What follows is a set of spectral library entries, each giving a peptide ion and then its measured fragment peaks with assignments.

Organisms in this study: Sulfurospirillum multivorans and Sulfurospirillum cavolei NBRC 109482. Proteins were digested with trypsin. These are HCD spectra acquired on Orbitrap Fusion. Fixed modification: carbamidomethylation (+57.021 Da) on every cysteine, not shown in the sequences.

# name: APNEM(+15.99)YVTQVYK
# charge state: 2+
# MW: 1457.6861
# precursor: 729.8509
m/z        Height     Annotation
110.07     0.07
111.04     0.12
113.06     0.18
126.05     0.08
127.04     0.07
129.05     0.13
129.10     0.53       y1-H2O
130.09     0.24       y1-NH3
136.08     0.50       imm Y
141.10     0.55       a2
147.11     0.57       y1
169.10     0.32       b2
171.07     0.70
173.45     0.17
175.12     0.06
189.08     0.09
201.09     0.06
201.12     0.05       internal VT
212.10     0.35       internal PN
215.14     0.06
216.10     0.07       internal NE-CO
226.12     0.12
228.13     0.06       internal QV
230.11     0.09       internal TQ
243.13     0.09
244.09     0.11       internal NE
246.18     0.05
249.16     0.15
265.13     0.05       b3-H2O
266.11     0.16       b3-NH3
283.14     0.15       b3
292.17     0.13       y2-H2O
301.19     0.05
310.18     1.00       y2
325.19     0.07
329.18     0.10       internal VTQ
341.15     0.26       internal PNE
343.16     0.09
358.21     0.12
384.19     0.10       a4
391.13     0.07       internal NEM(+15.99)
395.16     0.05       b4-NH3
397.18     0.05
409.24     0.27       y3
410.17     0.05       internal M(+15.99)YV
412.18     0.25       b4
452.70     0.10
467.22     0.06
471.29     0.81
474.20     0.05
488.18     0.15       internal PNEM(+15.99)
492.25     0.05       internal YVTQ
495.22     0.05       b5-CH4SO
520.28     0.07       y4-NH3
537.30     0.18       y4
559.22     0.15       b5
584.38     0.05
608.79     0.06
638.35     0.65       y5
648.34     0.14
651.24     0.10       internal PNEM(+15.99)Y
653.82     0.06
662.33     0.31       y11-CH4SO 2+
685.33     0.08       y11-H2O 2+
685.82     0.14       y11-NH3 2+
687.40     0.07
689.34     0.14
694.33     0.97       y11 2+
697.85     0.26       parent-CH4SO 2+
720.85     0.06       parent-H2O 2+
721.34     0.16       parent-NH3 2+
721.84     0.17       parent-NH3 2+ isotope
722.28     0.14       b6
737.42     0.41       y6
750.31     0.15       internal PNEM(+15.99)YV
757.35     0.06       b7-CH4SO
793.36     0.06       a7
806.40     0.05
821.35     0.16       b7
872.43     0.07
900.48     0.55       y7
907.45     0.05
922.40     0.06       b8
979.41     0.05
983.52     0.30       y8-CH4SO
1032.44    0.05       b9-H2O
1047.52    0.32       y8
1050.45    0.16       b9
1052.01    0.15
1078.49    0.06
1112.56    0.23       y9-CH4SO
1145.55    0.30
1149.52    0.10       b10
1158.55    0.05       y9-H2O
1176.56    0.28       y9
1181.58    0.06
1186.54    0.06
1226.61    0.29       y10-CH4SO
1290.60    0.40       y10
1301.57    0.08
$$$$
Posterior probability: 99%

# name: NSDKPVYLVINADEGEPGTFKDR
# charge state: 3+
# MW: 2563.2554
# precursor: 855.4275
m/z        Height     Annotation
110.07     0.05
120.08     0.05       imm F
129.10     0.43
130.09     0.07
136.08     0.16       imm Y
147.11     0.10
155.08     0.05       internal PG
157.13     0.07
173.13     0.05
173.45     0.25
173.46     0.07
175.12     0.20       y1
185.13     0.15
185.16     0.05       internal LV-CO
186.09     0.08       internal NA
186.12     0.09
187.07     0.07       internal AD
197.13     0.07       internal PV
201.12     0.07
202.08     0.15       b2
204.13     0.36
213.16     0.06       internal LV
214.12     0.07
226.12     0.11
228.13     0.10       internal IN
229.12     0.06
242.15     0.06
244.13     0.10       internal DK
244.17     0.04
256.17     0.13
300.16     0.05
301.11     0.06       internal NAD
317.11     0.06       b3
317.22     0.12
323.14     0.05
327.20     0.06       internal VIN
360.19     0.10       internal PVY
388.26     0.11
401.71     0.06       y7-H2O 2+
410.72     0.55       y7 2+
413.24     0.05
414.20     0.05       internal INAD
459.24     0.11       b8 2+
473.28     0.11       internal PVYL
501.34     0.04
503.75     0.05       y9 2+
508.77     0.14       b9 2+
559.27     0.05       y10-H2O 2+
565.31     0.06       y4
568.27     0.09       y10 2+
572.34     0.13       internal PVYLV
629.33     0.05
631.81     0.08
634.84     0.06
641.33     0.06       b6
657.86     0.06       b12 2+
660.32     0.04
660.82     0.05
661.30     0.05       y12 2+
687.40     0.05
688.41     0.05
712.88     0.10
718.33     0.07       y13 2+
718.83     0.08       y13 2+ isotope
723.38     0.08       y6
731.38     0.06
731.88     0.06
736.34     0.05
761.39     0.04
774.87     0.10       y14 2+
785.04     0.09
804.39     0.25       b7
820.43     1.00       y7
845.38     0.07
846.38     0.10
849.42     0.07       parent-H2O 3+
917.47     0.40       b8
930.49     0.06
944.45     0.17
945.45     0.20
949.47     0.05       y8
962.48     0.06       y17 2+
965.48     0.06
974.47     0.10
1006.50    0.30       y9
1016.54    0.45       b9
1052.03    0.05       y19-NH3 2+
1057.54    0.08
1060.54    0.25       y19 2+
1117.53    0.06       y10-H2O
1129.63    0.10       b10
1135.54    0.17       y10
1141.47    0.04
1177.06    0.05
1244.60    0.05
1250.56    0.21       y11
1301.63    0.04
1321.60    0.11       y12
1435.65    0.24       y13
1548.73    0.07       y14
$$$$
Posterior probability: 99%

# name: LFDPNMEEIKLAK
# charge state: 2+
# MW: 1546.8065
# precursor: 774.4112
m/z        Height     Annotation
110.07     0.36
120.08     0.44       imm F
129.07     0.11
129.10     1.00       y1-H2O
130.09     0.20       y1-NH3
136.08     0.44
143.12     0.10
145.10     0.11
147.11     0.48       y1
155.08     0.12
157.13     0.13
169.13     0.11
171.07     0.21
171.11     0.15
171.15     0.14
173.09     0.12
173.13     0.22
173.45     0.36
173.46     0.34
175.12     0.27
183.11     0.10
185.16     0.48
186.09     0.17
187.11     0.10
197.13     0.12
199.18     0.09
200.14     0.12       y2-H2O
201.12     0.23       y2-NH3
212.10     0.12
213.16     0.21
214.12     0.11
215.14     0.11
216.13     0.12
218.15     0.17       y2
226.12     0.31
228.13     0.14
231.12     0.15
233.16     0.31       a2
239.11     0.11
242.15     0.12
243.13     0.11
245.13     0.11
254.15     0.24
261.16     0.15       b2
272.17     0.11
297.12     0.11
301.15     0.16
314.15     0.10
325.22     0.14
329.18     0.12
346.21     0.14
353.22     0.11
376.19     0.14       b3
385.26     0.17
428.23     0.15
459.29     0.12
586.82     0.57       y10 2+
588.34     0.13
623.33     0.34
629.33     0.13
642.67     0.09
644.33     0.15       y11 2+
648.67     0.16
685.03     0.09
685.36     0.09
691.37     0.17
691.70     0.10
701.42     0.15
724.43     0.13
742.41     0.20
756.44     0.10
759.91     0.14
761.42     0.10
764.91     0.10
803.91     0.10
816.45     0.16
830.50     0.12       y7
833.47     0.12
853.90     0.19
854.40     0.36
902.54     0.14
903.47     0.11
917.50     0.24
936.49     0.15
947.51     0.12
957.54     0.12
961.54     0.13       y8
988.53     0.29
989.58     0.15
1018.55    0.17
1036.51    0.10
1076.61    0.33
1094.63    0.14
1172.64    0.36       y10
1174.61    0.10
1189.69    0.11
1193.70    0.10
1194.70    0.10
1217.59    0.14       b10
1287.66    0.24       y11
$$$$
Posterior probability: 99%

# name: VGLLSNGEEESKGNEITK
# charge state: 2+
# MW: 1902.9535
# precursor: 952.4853
m/z        Height     Annotation
105.83     0.06
105.89     0.07
129.10     0.14       a2
130.09     0.07       y1-NH3
147.11     0.17       y1
157.10     0.07       b2
170.08     0.03
171.07     0.07
171.11     0.04       internal GL
173.45     0.25
175.12     0.03
188.09     0.04
189.08     0.03
199.18     0.04       internal LL-CO
201.12     0.04       internal LS
225.16     0.14
227.18     0.03       internal LL
230.15     0.08       y2-H2O
248.16     0.60       y2
270.18     1.00       b3
284.20     0.11       internal GLL
301.11     0.04       internal NGE
312.19     0.05
329.22     0.04
339.20     0.09
340.16     0.04
353.22     0.06
355.27     0.29       a4
357.21     0.09
361.24     0.21       y3
371.23     0.05       internal GLLS
383.26     0.11       b4
442.30     0.07       a5
452.29     0.07       b5-H2O
453.25     0.05
470.30     0.07       b5
490.29     0.08       y4
542.29     0.04
549.30     0.06
566.33     0.03       b6-H2O
567.31     0.04       b6-NH3
584.34     0.05       b6
604.33     0.10       y5
618.31     0.08
624.34     0.04       b7-NH3
629.33     0.06
643.34     0.05       y6-H2O
645.86     0.05
646.36     0.06
660.82     0.06       y12 2+
661.35     0.44       y6
710.37     0.17
717.84     0.12       y13 2+
736.30     0.07
752.35     0.04       y14-H2O 2+
752.85     0.07       y14-NH3 2+
753.38     0.04       b8-NH3
758.37     0.04
761.36     0.44       y14 2+
770.40     0.04       b8
772.37     0.06       b15 2+
789.45     0.15       y7
808.89     0.05       y15-H2O 2+
809.39     0.10       y15-NH3 2+
817.90     0.49       y15 2+
828.91     0.03       b16 2+
865.93     0.04       y16-NH3 2+
874.44     0.13       y16 2+
876.48     0.35       y8
894.44     0.05       y17-NH3 2+
894.94     0.07       y17-NH3 2+ isotope
899.45     0.04       b9
900.41     0.16
902.95     0.21       y17 2+
934.47     0.04
934.97     0.12
943.48     0.26       parent-H2O 2+
943.98     0.67       parent-NH3 2+
987.51     0.04       y9-H2O
1005.52    0.20       y9
1028.49    0.06       b10
1064.52    0.09
1116.55    0.05       y10-H2O
1134.56    0.32       y10
1243.62    0.05       b12
1263.61    0.12       y11
1274.55    0.07
1303.62    0.04
1320.63    0.41       y12
1417.65    0.09       y13-NH3
1434.67    0.32       y13
1486.67    0.04
1503.70    0.06       y14-H2O
1504.68    0.10       y14-NH3
1521.70    0.56       y14
1543.73    0.06       b15
1564.73    0.03
1565.74    0.04
1634.79    0.06       y15
1656.81    0.06       b16
$$$$
Posterior probability: 99%

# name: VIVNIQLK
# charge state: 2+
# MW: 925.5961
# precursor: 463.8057
m/z        Height     Annotation
110.07     0.04
120.08     0.05
129.10     0.21       y1-H2O
130.09     0.05       y1-NH3
136.08     0.06
143.12     0.02
147.11     0.09       y1
155.08     0.04
157.13     0.01
169.13     0.01
171.11     0.02
173.09     0.10
173.45     0.02
175.12     0.04
177.10     0.09
183.11     0.02
185.16     1.00       a2
186.12     0.01       internal VN-CO
197.09     0.01
197.13     0.03
199.18     0.01
200.14     0.03       internal NI-CO
201.09     0.04
201.12     0.05
205.10     0.02
213.16     0.32       b2
214.12     0.17       internal VN
214.16     0.01       internal IQ-CO
215.14     0.03
224.14     0.01
225.12     0.01
227.10     0.01
228.13     0.04       internal NI
229.12     0.03
231.06     0.01
242.15     0.09       internal IQ
242.19     0.03       y2-H2O
244.17     0.01
248.16     0.01
260.20     0.07       y2
272.17     0.04
282.18     0.02
299.21     0.01
312.23     0.01       b3
316.15     0.01
327.20     0.15       internal IVN
339.17     0.01
344.15     0.06
344.23     0.04
355.23     0.02       internal IQL
356.19     0.08       internal NIQ
359.03     0.01
360.03     0.02
361.02     0.02
370.24     0.07       y3-H2O
371.23     0.09       y3-NH3
379.21     0.01
384.19     0.01
388.26     0.11       y3
400.27     0.03
412.29     0.01
427.27     0.01
438.23     0.03
440.29     0.02       internal IVNI
442.19     0.02
455.18     0.01
455.26     0.11       internal VNIQ
469.28     0.04       internal NIQL
476.27     0.01
477.77     0.05
501.34     0.11       y4
513.35     0.04
523.32     0.01
540.35     0.02
541.82     0.04
551.32     0.04
559.31     0.01
568.35     0.06
598.36     0.04       y5-NH3
614.40     0.01
615.38     0.28       y5
623.31     0.03
626.35     0.02
658.38     0.03
683.37     0.01
697.43     0.03       y6-NH3
712.42     0.01
714.45     0.85       y6
722.38     0.03
725.42     0.01
728.44     0.02
769.93     0.01
788.37     0.01
813.46     0.01
827.54     0.12       y7
857.49     0.01
937.51     0.01
$$$$
Posterior probability: 99%

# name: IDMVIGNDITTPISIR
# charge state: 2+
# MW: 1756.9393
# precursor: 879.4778
m/z        Height     Annotation
110.07     0.02
120.08     0.03
129.10     0.03
131.85     0.02
136.08     0.05
144.41     0.02
147.11     0.02
171.11     0.01       internal IG
173.45     0.03
173.45     0.11
175.12     0.08       y1
183.11     0.01
185.16     0.06       internal VI-CO
199.11     0.01       internal TP
199.18     0.01
201.12     0.04       a2
203.12     0.07       internal MV-CO
213.16     0.11       internal VI
215.14     0.01       internal IT
219.08     0.02       internal DM-CO
228.13     0.02
229.12     0.19       b2
231.12     0.07       internal MV
247.07     0.06       internal DM
267.21     0.01
270.18     0.01       internal VIG
284.16     0.01
285.16     0.01       internal IGN
287.10     0.01       internal GND
288.20     0.03       y2
294.18     0.01
312.23     0.03
315.14     0.01
318.15     0.01
328.19     0.02
332.16     0.03       a3
342.15     0.02       b3-H2O
342.20     0.04
344.20     0.02       internal MVI
346.14     0.18       internal DMV
360.16     0.55       b3
375.23     0.10       y3
397.25     0.01
400.18     0.05       internal IGND
413.22     0.04
414.21     0.01
428.22     0.01
431.23     0.19       a4
441.22     0.01       b4-H2O
441.27     0.03
445.25     0.01
458.30     0.01
459.23     0.37       b4
468.25     0.01
473.24     0.02
485.27     0.01
488.25     0.01
496.31     0.01
513.27     0.01
516.25     0.04
527.29     0.01
544.32     0.03       a5
568.35     0.03       y5-NH3
571.23     0.01
572.31     0.04       b5
585.37     0.35       y5
613.27     0.02
630.29     0.02
642.39     0.01
650.37     0.02       y12 2+
686.42     0.16       y6
726.35     0.02       b7-NH3
728.29     0.02
769.46     0.01       y7-H2O
787.47     0.39       y7
841.38     0.02       b8-NH3
858.40     0.04       b8
900.55     0.24       y8
997.51     0.03
1015.58    0.16       y9
1053.48    0.01
1053.99    0.02
1109.49    0.01
1110.59    0.01
1112.60    0.01       y10-NH3
1129.62    0.19       y10
1142.62    0.02
1168.63    0.01       y11-H2O
1169.62    0.05       y11-NH3
1180.52    0.01
1186.64    1.00       y11
1255.70    0.01
1281.71    0.01       y12-H2O
1282.70    0.04       y12-NH3
1299.73    0.57       y12
1310.70    0.01
1398.80    0.06       y13
1529.84    0.01       y14
$$$$
Posterior probability: 99%